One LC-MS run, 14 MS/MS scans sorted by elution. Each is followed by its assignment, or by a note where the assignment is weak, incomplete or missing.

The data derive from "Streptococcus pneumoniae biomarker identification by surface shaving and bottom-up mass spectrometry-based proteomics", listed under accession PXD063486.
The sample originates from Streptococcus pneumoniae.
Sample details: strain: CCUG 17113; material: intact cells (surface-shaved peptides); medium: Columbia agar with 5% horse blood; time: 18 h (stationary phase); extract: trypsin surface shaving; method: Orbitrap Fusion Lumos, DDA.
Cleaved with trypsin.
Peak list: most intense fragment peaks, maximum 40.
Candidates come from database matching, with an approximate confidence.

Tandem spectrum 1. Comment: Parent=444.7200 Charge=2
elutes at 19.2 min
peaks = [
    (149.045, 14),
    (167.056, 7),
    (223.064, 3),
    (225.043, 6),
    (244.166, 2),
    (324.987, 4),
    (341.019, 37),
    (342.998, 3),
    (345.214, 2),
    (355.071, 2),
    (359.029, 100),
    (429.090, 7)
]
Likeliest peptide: EDEAVTPK (0.90)
Precursor error: +2.0 ppm | Cleavages seen: 2 of 7 | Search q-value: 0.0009 | Residues the ladder does not order: E1-V5, P7-K8
Matched peaks:
244.166: y(2)+
345.214: y(3)+

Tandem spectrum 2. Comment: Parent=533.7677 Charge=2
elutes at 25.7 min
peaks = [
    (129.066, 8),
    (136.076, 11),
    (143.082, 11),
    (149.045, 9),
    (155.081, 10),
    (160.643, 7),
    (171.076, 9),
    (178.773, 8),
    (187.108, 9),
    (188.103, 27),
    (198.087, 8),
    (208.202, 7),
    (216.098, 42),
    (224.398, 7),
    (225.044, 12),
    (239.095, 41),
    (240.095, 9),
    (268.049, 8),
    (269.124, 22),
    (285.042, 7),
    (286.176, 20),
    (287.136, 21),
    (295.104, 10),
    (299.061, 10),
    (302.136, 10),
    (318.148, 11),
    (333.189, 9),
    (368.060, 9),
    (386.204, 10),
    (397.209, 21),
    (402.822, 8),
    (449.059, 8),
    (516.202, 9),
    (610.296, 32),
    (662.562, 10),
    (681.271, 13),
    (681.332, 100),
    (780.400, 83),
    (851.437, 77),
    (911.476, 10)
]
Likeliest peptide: NTAVAYNGTR (0.99)
Precursor error: +0.5 ppm | Cleavages seen: 5 of 9 | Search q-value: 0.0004 | Residues the ladder does not order: N1-T2, Y6-N7, G8-R10
Matched peaks:
333.189: y(3)+
610.296: y(5)+
681.332: y(6)+
780.400: y(7)+
851.437: y(8)+
216.098: b(2)+
287.136: b(3)+
386.204: b(4)+
198.087: b(2)-H2O+
269.124: b(3)-H2O+
188.103: a(2)+
136.076: imm(Y)

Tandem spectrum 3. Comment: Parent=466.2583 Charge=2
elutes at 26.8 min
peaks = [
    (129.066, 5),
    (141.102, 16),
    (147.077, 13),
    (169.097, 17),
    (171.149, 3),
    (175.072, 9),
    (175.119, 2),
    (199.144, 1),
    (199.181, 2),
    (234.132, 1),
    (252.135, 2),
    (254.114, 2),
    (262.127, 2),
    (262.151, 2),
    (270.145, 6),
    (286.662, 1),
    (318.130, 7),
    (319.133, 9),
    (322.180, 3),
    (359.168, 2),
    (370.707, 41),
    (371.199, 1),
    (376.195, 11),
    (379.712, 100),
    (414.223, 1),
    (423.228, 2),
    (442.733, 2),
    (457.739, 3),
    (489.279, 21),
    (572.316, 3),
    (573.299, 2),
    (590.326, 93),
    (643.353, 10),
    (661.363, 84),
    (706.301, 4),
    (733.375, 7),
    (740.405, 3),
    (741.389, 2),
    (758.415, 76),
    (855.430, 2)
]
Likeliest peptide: VVTAEVEGK (0.40) or QALRSSGGR (0.10)
The fragments do not clearly separate these candidates.
Matched peaks (first sequence):
733.375: y(7)+
199.144: b(2)+
171.149: a(2)+
457.739: precursor-NH3++

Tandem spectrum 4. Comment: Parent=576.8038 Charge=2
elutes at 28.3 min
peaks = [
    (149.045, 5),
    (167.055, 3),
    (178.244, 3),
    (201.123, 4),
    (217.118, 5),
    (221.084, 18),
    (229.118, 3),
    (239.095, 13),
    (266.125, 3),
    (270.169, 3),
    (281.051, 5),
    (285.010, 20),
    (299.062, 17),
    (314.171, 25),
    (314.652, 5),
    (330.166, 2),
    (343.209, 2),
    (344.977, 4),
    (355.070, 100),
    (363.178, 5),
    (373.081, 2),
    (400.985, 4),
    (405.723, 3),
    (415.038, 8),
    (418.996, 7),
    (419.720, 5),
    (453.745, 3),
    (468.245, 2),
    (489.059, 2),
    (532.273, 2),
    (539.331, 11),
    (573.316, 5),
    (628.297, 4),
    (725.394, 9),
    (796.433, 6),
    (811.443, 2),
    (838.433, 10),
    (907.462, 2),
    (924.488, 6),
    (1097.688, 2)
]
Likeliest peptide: VEQAGEPVAPR (0.90)
Precursor error: -0.4 ppm | Cleavages seen: 5 of 10 | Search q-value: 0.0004 | Residues the ladder does not order: V1-E2, G5-E6, P7-V8, A9-R11
Matched peaks:
343.209: y(3)+
539.331: y(5)+
270.169: y(5)++
725.394: y(7)+
796.433: y(8)+
924.488: y(9)+
229.118: b(2)+
907.462: y(9)-NH3+
453.745: y(9)-H2O++
201.123: a(2)+

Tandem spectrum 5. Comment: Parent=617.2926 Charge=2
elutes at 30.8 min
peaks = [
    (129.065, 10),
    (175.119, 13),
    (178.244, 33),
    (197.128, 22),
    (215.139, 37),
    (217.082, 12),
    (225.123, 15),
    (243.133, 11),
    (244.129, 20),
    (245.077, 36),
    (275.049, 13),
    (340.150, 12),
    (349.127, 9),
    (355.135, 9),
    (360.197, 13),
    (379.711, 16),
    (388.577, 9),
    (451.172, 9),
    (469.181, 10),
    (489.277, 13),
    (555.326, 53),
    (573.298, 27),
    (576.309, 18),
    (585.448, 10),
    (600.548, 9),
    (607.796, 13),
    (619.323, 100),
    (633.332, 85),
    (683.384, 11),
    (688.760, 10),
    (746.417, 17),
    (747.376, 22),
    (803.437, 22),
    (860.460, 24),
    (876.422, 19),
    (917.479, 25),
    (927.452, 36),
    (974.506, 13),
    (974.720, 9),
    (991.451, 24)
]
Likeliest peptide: EIDEQPTVM(+15.99)R (0.99)
Precursor error: -0.0 ppm | Cleavages seen: 5 of 9 | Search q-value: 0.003 | Residues the ladder does not order: E1-I2, P6-M9
Matched peaks:
175.119: y(1)+
619.323: y(5)+
747.376: y(6)+
876.422: y(7)+
991.451: y(8)+
243.133: b(2)+
555.326: y(5)-CH4SO+
683.384: y(6)-CH4SO+
927.452: y(8)-CH4SO+
225.123: b(2)-H2O+
340.150: b(3)-H2O+
215.139: a(2)+

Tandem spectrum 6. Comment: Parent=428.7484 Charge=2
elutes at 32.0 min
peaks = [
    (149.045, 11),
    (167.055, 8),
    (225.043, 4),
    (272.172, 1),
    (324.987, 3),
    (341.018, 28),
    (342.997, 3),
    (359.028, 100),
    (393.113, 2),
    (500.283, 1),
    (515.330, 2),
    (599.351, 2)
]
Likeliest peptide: TGVVVEPR (0.90)
Precursor error: +1.0 ppm | Cleavages seen: 3 of 7 | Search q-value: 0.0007 | Residues the ladder does not order: T1-V3, V5-E6, P7-R8
Matched peaks:
272.172: y(2)+
500.283: y(4)+
599.351: y(5)+

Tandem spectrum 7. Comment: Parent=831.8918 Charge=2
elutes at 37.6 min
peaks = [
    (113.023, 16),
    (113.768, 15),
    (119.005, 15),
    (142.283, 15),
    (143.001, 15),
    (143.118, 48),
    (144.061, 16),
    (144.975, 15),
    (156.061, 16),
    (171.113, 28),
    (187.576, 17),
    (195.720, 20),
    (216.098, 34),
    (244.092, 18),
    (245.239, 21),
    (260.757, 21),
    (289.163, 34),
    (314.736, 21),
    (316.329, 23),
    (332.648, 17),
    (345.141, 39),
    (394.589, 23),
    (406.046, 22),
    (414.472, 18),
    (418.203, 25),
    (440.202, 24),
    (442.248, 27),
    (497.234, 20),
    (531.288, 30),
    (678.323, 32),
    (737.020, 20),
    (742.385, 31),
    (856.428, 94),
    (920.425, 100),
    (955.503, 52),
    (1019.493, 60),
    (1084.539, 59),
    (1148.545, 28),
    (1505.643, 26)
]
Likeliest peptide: AVTNEEVNQM(+15.99)IENR (0.99)
Precursor error: +0.7 ppm | Cleavages seen: 8 of 13 | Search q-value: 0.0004 | Residues the ladder does not order: A1-V2, T3-E5, N8-Q9, N13-R14
Matched peaks:
289.163: y(2)+
418.203: y(3)+
531.288: y(4)+
678.323: y(5)+
920.425: y(7)+
1019.493: y(8)+
1148.545: y(9)+
171.113: b(2)+
742.385: y(6)-CH4SO+
856.428: y(7)-CH4SO+
1084.539: y(9)-CH4SO+
497.234: b(5)-H2O+
143.118: a(2)+
345.141: int(TNE)

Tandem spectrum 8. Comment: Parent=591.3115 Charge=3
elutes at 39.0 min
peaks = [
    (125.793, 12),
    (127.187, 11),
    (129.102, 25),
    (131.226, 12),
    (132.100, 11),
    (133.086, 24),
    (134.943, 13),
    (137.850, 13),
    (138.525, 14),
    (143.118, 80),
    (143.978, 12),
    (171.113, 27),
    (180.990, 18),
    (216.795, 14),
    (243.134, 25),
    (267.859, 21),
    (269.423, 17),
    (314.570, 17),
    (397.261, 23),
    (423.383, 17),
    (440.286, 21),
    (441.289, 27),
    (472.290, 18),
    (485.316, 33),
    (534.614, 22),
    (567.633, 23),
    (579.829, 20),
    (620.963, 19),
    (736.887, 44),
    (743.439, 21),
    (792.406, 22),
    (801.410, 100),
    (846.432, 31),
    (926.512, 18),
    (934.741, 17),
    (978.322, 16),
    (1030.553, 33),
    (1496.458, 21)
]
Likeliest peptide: AVEDAQKALDDAKAAQK (0.90)
Precursor error: +0.8 ppm | Cleavages seen: 6 of 16 | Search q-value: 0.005 | Residues the ladder does not order: D4-Q6, A8-L9, D10-K17
Matched peaks:
846.432: y(8)+
1030.553: y(10)+
579.829: y(11)++
736.887: y(14)++
801.410: y(15)++
567.633: y(16)+++
171.113: b(2)+
129.102: y(1)-H2O+
792.406: y(15)-H2O++
143.118: a(2)+

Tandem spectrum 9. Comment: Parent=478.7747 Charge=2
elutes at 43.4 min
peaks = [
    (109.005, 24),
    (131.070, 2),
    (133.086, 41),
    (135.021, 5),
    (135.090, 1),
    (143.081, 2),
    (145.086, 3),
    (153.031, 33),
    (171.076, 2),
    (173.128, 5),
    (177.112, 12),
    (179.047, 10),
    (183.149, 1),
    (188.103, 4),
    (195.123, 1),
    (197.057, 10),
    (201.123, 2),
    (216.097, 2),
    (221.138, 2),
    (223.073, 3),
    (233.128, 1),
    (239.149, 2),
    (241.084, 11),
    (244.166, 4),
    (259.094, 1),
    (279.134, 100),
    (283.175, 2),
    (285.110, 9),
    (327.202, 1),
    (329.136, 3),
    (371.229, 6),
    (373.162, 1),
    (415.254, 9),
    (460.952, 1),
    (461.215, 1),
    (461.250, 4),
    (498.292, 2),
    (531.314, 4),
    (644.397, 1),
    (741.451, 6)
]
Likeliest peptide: NTPITSVPK (0.90)
Precursor error: +1.0 ppm | Cleavages seen: 4 of 8 | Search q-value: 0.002 | Residues the ladder does not order: N1-T2, T5-V7, P8-K9
Matched peaks:
244.166: y(2)+
531.314: y(5)+
644.397: y(6)+
741.451: y(7)+
371.229: y(7)++
216.097: b(2)+
188.103: a(2)+

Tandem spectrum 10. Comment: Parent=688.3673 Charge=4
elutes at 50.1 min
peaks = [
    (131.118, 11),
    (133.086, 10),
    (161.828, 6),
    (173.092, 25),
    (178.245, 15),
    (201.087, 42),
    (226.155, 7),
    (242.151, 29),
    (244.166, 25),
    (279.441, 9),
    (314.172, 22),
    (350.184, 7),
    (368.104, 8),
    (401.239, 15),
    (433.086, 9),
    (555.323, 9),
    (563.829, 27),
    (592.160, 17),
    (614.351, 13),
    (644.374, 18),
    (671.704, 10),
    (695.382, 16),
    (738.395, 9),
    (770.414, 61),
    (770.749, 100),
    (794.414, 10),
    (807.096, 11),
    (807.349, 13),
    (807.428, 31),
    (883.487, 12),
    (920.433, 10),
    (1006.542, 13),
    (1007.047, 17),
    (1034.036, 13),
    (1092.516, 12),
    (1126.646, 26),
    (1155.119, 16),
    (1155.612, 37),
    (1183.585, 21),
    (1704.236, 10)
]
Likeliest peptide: AELQPEAPKTVETETPATDKVASLPK (0.90)
Precursor error: +0.6 ppm | Cleavages seen: 7 of 25 | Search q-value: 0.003 | Residues the ladder does not order: A1-E2, P5-A7, P8-E14, P16-L24, P25-K26
Matched peaks:
244.166: y(2)+
1126.646: y(11)+
563.829: y(11)++
614.351: y(12)++
1006.542: y(19)++
1155.119: y(22)++
770.414: y(22)+++
201.087: b(2)+
314.172: b(3)+
226.155: y(2)-H2O+
173.092: a(2)+
770.749: y(22)+++ iso1
1007.047: y(19)++ iso1
1155.612: y(22)++ iso1

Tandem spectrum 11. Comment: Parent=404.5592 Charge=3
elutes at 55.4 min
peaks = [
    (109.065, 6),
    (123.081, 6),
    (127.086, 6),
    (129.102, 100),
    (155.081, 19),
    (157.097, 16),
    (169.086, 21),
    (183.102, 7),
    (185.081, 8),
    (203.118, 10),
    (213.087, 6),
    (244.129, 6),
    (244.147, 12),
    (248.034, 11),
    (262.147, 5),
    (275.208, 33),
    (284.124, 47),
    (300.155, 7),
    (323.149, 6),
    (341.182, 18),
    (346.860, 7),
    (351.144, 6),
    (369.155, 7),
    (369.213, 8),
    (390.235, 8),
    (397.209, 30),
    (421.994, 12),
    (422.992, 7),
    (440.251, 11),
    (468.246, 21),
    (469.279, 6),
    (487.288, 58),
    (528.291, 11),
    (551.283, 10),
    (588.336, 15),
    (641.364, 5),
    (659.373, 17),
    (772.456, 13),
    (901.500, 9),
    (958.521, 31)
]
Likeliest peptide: GVPGELATPDKK (0.99)
Precursor error: +0.0 ppm | Cleavages seen: 9 of 11 | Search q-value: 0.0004 | Residues the ladder does not order: G1-V2
Matched peaks:
275.208: y(2)+
390.235: y(3)+
487.288: y(4)+
244.147: y(4)++
588.336: y(5)+
659.373: y(6)+
772.456: y(7)+
901.500: y(8)+
958.521: y(9)+
528.291: y(10)++
157.097: b(2)+
469.279: y(4)-H2O+
641.364: y(6)-H2O+
129.102: a(2)+
127.086: int(PG-CO)
155.081: int(PG)
213.087: int(PD)
244.129: int(DK)
284.124: int(PGE)
300.155: int(GEL)
341.182: int(PDK)
397.209: int(PGEL)
468.246: int(PGELA)

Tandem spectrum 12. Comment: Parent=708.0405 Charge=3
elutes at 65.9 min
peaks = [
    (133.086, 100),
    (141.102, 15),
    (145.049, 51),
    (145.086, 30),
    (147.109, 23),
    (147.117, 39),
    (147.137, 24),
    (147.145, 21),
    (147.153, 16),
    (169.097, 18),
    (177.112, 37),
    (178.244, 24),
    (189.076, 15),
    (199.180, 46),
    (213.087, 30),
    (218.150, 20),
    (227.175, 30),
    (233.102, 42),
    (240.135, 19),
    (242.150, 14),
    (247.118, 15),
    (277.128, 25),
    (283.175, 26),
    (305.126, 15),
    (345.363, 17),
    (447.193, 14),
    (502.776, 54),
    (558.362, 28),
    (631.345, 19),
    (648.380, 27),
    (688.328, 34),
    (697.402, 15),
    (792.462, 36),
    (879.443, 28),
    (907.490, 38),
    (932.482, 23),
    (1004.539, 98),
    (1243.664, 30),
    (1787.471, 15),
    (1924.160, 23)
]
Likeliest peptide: IISTTYEAPAAPDYAGLAVAK (0.90)
Precursor error: +0.1 ppm | Cleavages seen: 7 of 20 | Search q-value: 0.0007 | Residues the ladder does not order: S3-A8, P9-A11, Y14-A15, G16-V19, A20-K21
Matched peaks:
218.150: y(2)+
558.362: y(6)+
792.462: y(8)+
907.490: y(9)+
1004.539: y(10)+
502.776: y(10)++
1243.664: y(13)+
227.175: b(2)+
879.443: b(8)+
199.180: a(2)+
240.135: int(APA)
242.150: int(AGL)

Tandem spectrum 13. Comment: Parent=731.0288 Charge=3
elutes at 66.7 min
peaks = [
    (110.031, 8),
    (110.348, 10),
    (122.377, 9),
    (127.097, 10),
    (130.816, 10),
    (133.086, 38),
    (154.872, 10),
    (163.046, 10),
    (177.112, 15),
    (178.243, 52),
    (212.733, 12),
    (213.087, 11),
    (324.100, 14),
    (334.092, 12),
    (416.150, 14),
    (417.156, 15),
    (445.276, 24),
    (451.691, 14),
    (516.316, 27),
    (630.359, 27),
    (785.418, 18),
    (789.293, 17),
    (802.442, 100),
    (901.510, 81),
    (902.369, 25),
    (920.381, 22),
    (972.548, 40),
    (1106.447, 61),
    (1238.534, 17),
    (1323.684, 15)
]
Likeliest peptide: SGETEDSTIADIAVATNAGQIK (0.90)
Precursor error: -0.3 ppm | Cleavages seen: 8 of 21 | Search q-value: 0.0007 | Residues the ladder does not order: S1-I9, A10-D11, A15-T16, G19-K22
Matched peaks:
445.276: y(4)+
516.316: y(5)+
630.359: y(6)+
802.442: y(8)+
901.510: y(9)+
972.548: y(10)+
920.381: b(9)+
1106.447: b(11)+
785.418: y(8)-NH3+
789.293: b(8)-H2O+
902.369: b(9)-H2O+

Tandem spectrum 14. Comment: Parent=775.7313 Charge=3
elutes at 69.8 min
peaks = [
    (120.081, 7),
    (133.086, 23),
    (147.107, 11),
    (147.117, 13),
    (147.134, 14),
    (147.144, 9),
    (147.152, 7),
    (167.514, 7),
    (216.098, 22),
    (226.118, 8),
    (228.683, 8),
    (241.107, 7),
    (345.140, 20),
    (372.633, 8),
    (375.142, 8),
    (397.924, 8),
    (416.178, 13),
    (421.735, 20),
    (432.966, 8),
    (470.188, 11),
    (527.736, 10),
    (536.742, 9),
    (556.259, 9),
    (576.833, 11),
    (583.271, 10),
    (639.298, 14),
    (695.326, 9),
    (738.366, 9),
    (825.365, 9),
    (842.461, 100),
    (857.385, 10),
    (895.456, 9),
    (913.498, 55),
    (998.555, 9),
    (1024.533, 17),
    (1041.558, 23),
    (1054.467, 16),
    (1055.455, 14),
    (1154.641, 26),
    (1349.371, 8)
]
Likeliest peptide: TNEAPTVEETVLQAPQDEIIK (0.90)
Precursor error: -1.1 ppm | Cleavages seen: 7 of 20 | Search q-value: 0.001 | Residues the ladder does not order: T1-N2, P5-V11, P15-K21
Matched peaks:
842.461: y(7)+
421.735: y(7)++
913.498: y(8)+
1041.558: y(9)+
1154.641: y(10)+
216.098: b(2)+
345.140: b(3)+
416.178: b(4)+
1024.533: y(9)-NH3+
825.365: b(8)-NH3+
1054.467: b(10)-H2O+
1055.455: b(10)-NH3+
226.118: int(PQ)
470.188: int(PQDE)
556.259: int(PTVEE)
583.271: int(PQDEI)